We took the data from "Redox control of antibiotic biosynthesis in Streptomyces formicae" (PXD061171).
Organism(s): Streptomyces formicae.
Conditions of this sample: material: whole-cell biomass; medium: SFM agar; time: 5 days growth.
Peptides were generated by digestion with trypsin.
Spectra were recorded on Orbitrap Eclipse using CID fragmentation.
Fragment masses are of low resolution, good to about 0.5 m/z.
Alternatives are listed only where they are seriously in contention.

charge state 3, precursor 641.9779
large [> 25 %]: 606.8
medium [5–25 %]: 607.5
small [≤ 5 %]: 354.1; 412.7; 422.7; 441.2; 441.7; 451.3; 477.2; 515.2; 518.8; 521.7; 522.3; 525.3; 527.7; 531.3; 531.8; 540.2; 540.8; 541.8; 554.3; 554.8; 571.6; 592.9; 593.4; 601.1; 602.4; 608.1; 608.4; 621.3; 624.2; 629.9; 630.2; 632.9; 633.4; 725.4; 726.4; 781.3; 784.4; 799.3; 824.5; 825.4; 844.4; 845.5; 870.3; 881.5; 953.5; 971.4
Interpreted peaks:
799.3,y7
870.3,y8
725.4,b4
824.5,b5
621.3,y6-H2O
518.8,b7-H2O^2
554.3,b8-H2O^2
726.4,b4 isotope
825.4,b5 isotope
Peptide: (+304.21)-YVSAVETAC(+57.02)GSHTHT (fairly confident, 90%)
Modified residues: a TMTpro tag on the N-terminus and carbamidomethylation on C9
Chemical formula: C75[13C]7H127N21[15N]2O28S
Precursor mass error: +0.1 ppm
Cleavages seen: 4 of 14
Organism: Streptomyces formicae
Neutral mass: 1922.912 Da
Order not shown by the fragments: Y1-A4, E6-T7, C9-T15